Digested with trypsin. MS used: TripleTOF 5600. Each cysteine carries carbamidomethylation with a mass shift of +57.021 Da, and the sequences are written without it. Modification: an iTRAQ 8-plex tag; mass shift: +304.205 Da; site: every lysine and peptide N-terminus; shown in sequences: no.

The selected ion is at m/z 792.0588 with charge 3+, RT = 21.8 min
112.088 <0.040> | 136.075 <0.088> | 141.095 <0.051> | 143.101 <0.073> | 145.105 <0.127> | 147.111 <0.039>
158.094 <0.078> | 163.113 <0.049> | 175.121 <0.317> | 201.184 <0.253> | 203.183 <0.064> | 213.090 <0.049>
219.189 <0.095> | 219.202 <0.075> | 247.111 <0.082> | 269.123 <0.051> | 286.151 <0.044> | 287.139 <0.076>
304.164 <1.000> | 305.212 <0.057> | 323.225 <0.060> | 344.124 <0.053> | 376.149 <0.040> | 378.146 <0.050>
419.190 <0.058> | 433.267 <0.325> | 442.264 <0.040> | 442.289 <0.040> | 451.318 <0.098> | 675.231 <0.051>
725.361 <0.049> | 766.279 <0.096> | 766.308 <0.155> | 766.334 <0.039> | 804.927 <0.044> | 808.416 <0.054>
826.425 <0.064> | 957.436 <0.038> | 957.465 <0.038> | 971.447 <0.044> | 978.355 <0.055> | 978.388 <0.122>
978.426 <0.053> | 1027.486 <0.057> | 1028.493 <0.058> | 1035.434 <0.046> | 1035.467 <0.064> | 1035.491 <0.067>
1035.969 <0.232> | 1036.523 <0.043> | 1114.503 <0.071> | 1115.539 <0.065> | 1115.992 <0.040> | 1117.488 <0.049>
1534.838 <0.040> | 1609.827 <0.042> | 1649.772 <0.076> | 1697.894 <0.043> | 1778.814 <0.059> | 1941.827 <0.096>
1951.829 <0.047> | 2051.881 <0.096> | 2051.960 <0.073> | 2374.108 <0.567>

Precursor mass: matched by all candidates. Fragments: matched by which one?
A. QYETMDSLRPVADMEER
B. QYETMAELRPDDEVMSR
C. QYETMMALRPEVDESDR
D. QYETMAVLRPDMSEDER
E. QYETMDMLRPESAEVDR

QYETMAVLRPDMSEDER, listed as D.

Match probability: 0.99
Peaks accounted for:
  304.164 y2
  433.267 b1
  175.121 y1
  766.308 y6
  978.388 y8
  136.075 immonium Y
  158.094 y1-NH3
  287.139 y2-NH3
  1649.772 y14
  826.425 b4
  1778.814 y15
  419.190 y3
  1027.486 b15-NH3(2+)
  305.212 whole tag
  808.416 b4-H2O
  675.231 internal PDMSED
  286.151 y2-H2O
  804.927 b11(2+)
  971.447 y16(2+)
  112.088 immonium R-NH3
  957.465 b5